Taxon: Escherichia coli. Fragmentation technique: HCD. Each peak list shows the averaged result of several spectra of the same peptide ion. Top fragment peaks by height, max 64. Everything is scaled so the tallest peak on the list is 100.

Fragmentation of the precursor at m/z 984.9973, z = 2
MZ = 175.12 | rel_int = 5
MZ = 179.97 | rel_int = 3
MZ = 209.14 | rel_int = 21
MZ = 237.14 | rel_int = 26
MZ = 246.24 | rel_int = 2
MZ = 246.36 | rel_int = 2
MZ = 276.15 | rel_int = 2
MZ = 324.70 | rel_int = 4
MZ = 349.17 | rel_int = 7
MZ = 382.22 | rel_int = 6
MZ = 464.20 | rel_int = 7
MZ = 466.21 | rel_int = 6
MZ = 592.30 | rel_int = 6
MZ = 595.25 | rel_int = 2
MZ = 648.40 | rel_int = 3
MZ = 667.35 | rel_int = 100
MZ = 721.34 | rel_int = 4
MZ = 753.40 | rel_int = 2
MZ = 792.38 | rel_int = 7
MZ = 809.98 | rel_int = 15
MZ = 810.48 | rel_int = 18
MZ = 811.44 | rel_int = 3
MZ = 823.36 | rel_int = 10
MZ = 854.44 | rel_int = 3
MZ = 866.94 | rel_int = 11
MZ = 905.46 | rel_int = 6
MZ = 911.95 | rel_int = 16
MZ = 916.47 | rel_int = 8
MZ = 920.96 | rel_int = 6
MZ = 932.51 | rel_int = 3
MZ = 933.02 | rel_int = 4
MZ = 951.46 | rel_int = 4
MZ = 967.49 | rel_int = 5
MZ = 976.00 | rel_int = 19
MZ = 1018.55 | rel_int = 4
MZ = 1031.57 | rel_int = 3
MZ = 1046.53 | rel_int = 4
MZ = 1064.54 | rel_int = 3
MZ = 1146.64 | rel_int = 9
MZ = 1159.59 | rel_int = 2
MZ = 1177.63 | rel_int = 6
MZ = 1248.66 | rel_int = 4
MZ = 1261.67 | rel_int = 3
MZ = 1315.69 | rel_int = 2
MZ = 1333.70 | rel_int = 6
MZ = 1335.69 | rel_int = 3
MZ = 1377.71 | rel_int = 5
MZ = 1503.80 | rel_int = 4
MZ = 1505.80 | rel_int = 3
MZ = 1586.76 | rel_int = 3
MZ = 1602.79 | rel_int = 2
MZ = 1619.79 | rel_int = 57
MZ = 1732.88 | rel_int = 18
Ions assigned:
349.17  y3 +SDK
464.20  y4 +D
592.30  y5 +K
721.34  y6 +E
792.38  y7 +A
905.46  y8 +L
1018.55  y9 +L
1146.64  y10 +K
1261.67  y11 +D
1503.80  y13 +EL
1732.88  y16 +GGD
866.94  y16++
916.47  y17++ +V
237.14  b2 +HV
466.21  b5 +GGD
595.25  b6 +E
823.36  b8 +LD
951.46  b9 +K
1064.54  b10 +L
1177.63  b11 +L
1248.66  b12 +A
1377.71  b13 +E
1505.80  b14 +K
753.40  b14++
854.44  b16++ +DS
911.95  b17++ +D
276.15  b3-H2O
1046.53  b10-H2O
209.14  a2
976.00  precursor-H2O++
Candidate: HVGGDELDKLLAEKDSDK
Conf.: high
Theoretical neutral mass: 1967.9800 Da
Bond coverage: 15 of 17
Stretches of unproven order: G3-D5